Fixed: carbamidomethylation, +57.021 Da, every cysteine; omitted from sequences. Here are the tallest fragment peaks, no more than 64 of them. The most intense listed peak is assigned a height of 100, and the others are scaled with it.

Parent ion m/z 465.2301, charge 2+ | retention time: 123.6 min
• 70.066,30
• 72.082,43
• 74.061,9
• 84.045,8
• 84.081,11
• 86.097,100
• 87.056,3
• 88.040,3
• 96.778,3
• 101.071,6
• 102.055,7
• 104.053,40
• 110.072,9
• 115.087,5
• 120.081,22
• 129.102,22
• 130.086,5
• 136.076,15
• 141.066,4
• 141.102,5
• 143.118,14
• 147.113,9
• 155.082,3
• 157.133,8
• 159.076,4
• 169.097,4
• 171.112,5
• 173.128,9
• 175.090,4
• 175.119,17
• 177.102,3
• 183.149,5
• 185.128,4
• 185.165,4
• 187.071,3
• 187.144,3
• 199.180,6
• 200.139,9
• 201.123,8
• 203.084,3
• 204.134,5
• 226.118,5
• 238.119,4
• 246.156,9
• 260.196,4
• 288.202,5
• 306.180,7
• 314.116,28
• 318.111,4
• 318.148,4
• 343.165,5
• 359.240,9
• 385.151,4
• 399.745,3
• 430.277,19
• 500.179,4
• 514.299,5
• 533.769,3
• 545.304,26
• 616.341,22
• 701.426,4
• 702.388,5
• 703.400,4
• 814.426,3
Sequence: [Gln->pyro-Glu]-QAMADALAR
Match probability: 0.99
Next best: nothing close
Chemical formula: C38H64N12O13S
Calculated monoisotopic mass: 928.4437 Da
Backbone bonds with an ion: 6 of 8
Precursor neutral mass: 928.446 Da
Order not fixed by the main ion series: Q1-M3
Peak assignments:
- a1, 84.045
- Imm-L/I, 86.097
- Imm-D, 88.040
- Imm-Q, 101.071
- Imm-M, 104.053
- a2, 155.082
- int(AL-CO), 157.133
- int(AD-CO), 159.076
- int(AM-CO), 175.090
- y1, 175.119
- int(AL), 185.128
- int(AD), 187.071
- int(AM), 203.084
- y2, 246.156
- b3, 314.116
- int(MAD), 318.111
- y3, 359.240
- b4, 385.151
- y4, 430.277
- b5, 500.179
- y5, 545.304
- y6, 616.341

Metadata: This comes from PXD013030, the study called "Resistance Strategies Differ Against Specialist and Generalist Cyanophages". Sample details: organism: Synechococcus; treatment: cyanophage infection. Protease: trypsin. Instrument used: Q Exactive. Fragmentation used: HCD.